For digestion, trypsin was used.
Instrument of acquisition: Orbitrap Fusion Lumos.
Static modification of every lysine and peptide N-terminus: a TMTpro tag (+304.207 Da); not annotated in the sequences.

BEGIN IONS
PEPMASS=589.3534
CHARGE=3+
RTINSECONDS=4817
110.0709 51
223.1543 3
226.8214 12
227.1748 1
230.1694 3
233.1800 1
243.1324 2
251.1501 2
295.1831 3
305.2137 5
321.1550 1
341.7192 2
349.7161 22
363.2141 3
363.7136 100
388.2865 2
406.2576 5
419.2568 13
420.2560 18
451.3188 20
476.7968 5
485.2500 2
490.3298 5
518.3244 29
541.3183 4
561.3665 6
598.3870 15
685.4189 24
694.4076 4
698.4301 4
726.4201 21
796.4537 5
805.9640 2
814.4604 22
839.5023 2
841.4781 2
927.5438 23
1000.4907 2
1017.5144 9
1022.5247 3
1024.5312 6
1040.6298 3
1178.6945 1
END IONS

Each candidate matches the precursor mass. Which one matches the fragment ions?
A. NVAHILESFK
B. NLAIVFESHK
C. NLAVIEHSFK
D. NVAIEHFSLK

Answer: A

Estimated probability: 99%
Annotation: y1+ = 451.3188; y2+ = 598.3870; y3+ = 685.4189; y4+ = 814.4604; y5+ = 927.5438; y6+ = 1040.6298; b1+ = 419.2568; b2+ = 518.3244; b4+ = 726.4201; b4++ = 363.7136; b5+ = 839.5023; b5++ = 420.2560; b6++ = 476.7968; b7++ = 541.3183; y4-H2O+ = 796.4537; a2+ = 490.3298; a3+ = 561.3665; a4+ = 698.4301; HI-CO internal = 223.1543; IL internal = 227.1748; LE internal = 243.1324; HI internal = 251.1501; immonium H = 110.0709; cleaved tag = 305.2137